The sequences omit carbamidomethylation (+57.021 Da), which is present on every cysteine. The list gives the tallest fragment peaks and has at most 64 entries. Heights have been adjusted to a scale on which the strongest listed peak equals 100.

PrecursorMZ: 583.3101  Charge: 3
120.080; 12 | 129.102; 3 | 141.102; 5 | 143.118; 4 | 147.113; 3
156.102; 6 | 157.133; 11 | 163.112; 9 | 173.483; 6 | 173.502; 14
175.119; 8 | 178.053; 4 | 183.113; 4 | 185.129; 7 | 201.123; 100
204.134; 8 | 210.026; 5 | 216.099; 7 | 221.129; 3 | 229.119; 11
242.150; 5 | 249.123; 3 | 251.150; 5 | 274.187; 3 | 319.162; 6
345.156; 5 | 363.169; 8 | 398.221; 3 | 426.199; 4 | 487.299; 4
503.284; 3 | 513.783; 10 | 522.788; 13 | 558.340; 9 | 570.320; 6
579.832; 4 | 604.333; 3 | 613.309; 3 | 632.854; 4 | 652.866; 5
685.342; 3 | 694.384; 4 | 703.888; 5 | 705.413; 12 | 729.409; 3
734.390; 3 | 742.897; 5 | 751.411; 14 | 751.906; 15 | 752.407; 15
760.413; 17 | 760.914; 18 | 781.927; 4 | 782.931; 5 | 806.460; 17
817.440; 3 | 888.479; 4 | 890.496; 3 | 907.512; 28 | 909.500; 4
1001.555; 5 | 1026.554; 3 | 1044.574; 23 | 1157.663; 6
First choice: DINTFLHTTFANVVR 99%
PTMs: none; Theoretical neutral mass: 1746.9053 Da; Precursor error: +1.8 ppm; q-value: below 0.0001; Order not fixed by the main ion series: D1-I2, N3-T4, N12-V13
Peak labels:
201.123 → a2
907.512 → y8
1044.574 → y9
760.914 → y13(2+)+i
806.460 → y7
760.413 → y13(2+)
752.407 → y13-NH3(2+)+i
751.906 → y13-NH3(2+)
751.411 → y13-H2O(2+)
522.788 → y9(2+)
705.413 → y6
120.080 → imm(F)
229.119 → b2
513.783 → y9-H2O(2+)
558.340 → y5
175.119 → y1
363.169 → NTF internal
216.099 → NT internal
1157.663 → y10
570.320 → y10-H2O(2+)
345.156 → NTF-H2O internal
652.866 → y11(2+)
694.384 → y12-H2O(2+)
426.199 → b4-H2O
487.299 → y4
890.496 → y8-NH3
274.187 → y2
398.221 → FLH internal
1026.554 → y9-H2O

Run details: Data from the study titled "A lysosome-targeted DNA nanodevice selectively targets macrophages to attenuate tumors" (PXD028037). The biological material was derived from Mus musculus. Proteins were proteolysed with trypsin. Note that the data were acquired on Orbitrap Fusion Lumos with HCD fragmentation.